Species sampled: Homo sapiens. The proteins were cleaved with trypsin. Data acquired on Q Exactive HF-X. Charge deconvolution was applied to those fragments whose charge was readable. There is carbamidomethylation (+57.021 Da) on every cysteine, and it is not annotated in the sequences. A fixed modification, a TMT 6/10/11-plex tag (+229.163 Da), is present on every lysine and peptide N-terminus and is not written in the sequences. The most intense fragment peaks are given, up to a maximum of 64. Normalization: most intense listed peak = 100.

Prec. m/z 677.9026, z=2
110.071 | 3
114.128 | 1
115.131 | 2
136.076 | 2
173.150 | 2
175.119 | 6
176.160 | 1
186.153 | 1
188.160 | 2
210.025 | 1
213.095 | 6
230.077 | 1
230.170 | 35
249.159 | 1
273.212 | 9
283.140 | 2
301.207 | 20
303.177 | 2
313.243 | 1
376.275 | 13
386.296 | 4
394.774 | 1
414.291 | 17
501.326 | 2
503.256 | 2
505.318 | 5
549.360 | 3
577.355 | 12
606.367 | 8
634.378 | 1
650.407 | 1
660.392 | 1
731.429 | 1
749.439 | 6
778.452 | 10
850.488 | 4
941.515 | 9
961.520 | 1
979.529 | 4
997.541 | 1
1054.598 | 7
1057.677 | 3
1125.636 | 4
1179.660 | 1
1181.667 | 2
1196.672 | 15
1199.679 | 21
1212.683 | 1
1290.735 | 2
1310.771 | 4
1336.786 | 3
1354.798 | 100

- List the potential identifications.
  ALYTATEK
Posterior probability: 99%
Close rivals: none found

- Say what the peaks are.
    376.28 y1
  505.32 y2
  606.37 y3
  778.45 y5
  941.52 y6
  1054.60 y7
  301.21 b1
  414.29 b2
  577.36 b3
  749.44 b5
  850.49 b6
  979.53 b7
  660.39 b4-H2O
  731.43 b5-H2O
  961.52 b7-H2O
  273.21 a1
  386.30 a2
  549.36 a3
  1354.80 p
  136.08 imm. Y
  230.17 cleaved tag

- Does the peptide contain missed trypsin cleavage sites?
  Zero.

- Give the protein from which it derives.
  CAP-Gly domain-containing linker protein 1 (CLIP1, P30622), residues 590 to 597.

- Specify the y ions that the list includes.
  y1, y2, y3, y5, y6 and y7.

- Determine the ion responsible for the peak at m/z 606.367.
  m/z: 606.367 | Ion: y3 | Description: the last 3 residues (TEK), charge 1+